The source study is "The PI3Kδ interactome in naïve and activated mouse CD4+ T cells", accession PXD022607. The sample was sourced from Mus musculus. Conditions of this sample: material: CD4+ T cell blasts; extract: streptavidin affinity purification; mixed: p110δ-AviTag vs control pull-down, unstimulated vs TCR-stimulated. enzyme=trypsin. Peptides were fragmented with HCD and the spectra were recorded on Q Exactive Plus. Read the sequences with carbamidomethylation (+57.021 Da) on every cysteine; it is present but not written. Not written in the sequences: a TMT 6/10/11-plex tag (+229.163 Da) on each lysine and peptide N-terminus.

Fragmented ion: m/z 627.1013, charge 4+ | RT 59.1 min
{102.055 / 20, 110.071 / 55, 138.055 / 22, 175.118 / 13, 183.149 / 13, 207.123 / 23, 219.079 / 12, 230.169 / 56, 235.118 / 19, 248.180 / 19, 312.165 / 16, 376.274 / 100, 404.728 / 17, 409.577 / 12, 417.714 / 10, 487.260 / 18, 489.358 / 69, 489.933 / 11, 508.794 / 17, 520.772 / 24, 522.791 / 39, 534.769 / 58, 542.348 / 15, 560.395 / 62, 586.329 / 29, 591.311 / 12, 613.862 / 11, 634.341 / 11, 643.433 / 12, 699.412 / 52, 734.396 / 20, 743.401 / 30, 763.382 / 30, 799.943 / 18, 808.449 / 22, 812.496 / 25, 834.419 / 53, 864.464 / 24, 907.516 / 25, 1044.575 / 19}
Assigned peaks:
y1+ +K 376.274
y2+ +L 489.358
y3+ +A 560.395
b3+ +QAL 542.348
b5+ +HE 808.449
b5++ 404.728
b6+ +V 907.516
b7+ +H 1044.575
b7++ 522.791
b12++ 743.401
b13++ +L 799.943
b14++ +E 864.464
y4-CH4SO+ 643.433
b12-H2O++ 734.396
int HP-CO 207.123
int AM(ox) 219.079
int HP 235.118
immonium E 102.055
immonium H 110.071
whole tag 230.169
Likeliest peptide: QALHEVHPISSGLEAM(ox)ALK
Confidence in the match: 99%
PTMs: oxidation on M16
Chemical formula: C105[13C]8H187N27[15N]2O32S
Error: -2.6 ppm
Bonds covered: 10 of 18
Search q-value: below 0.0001
Organism: Mus musculus
Precursor neutral mass: 2504.376 Da
Order not fixed by the main ion series: Q1-L3, H4-E5, P8-G12, A15-M16